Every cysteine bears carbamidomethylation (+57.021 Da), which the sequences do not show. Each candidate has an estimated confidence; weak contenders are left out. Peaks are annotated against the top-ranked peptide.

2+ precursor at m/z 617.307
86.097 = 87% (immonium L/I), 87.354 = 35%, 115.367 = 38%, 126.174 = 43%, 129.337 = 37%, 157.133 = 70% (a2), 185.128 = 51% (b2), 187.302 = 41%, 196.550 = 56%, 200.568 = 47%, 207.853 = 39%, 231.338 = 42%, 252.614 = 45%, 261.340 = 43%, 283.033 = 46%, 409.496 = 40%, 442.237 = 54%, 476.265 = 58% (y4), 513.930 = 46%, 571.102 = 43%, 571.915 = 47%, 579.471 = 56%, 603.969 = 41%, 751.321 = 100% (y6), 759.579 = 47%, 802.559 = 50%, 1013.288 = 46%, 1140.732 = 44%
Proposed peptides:
1. ALNALCDGLMR (0.90)
Modifications: only the fixed ones
Order not shown by the fragments: A1-L2, N3-L5, C6-D7, G8-R11

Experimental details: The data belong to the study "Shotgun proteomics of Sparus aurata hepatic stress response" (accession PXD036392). Taxon: Sparus aurata. Recorded for this sample: material: liver; trial: hypoxia; time: 48 h. Enzymatic digestion was performed using trypsin. The instrument in this experiment was Q Exactive.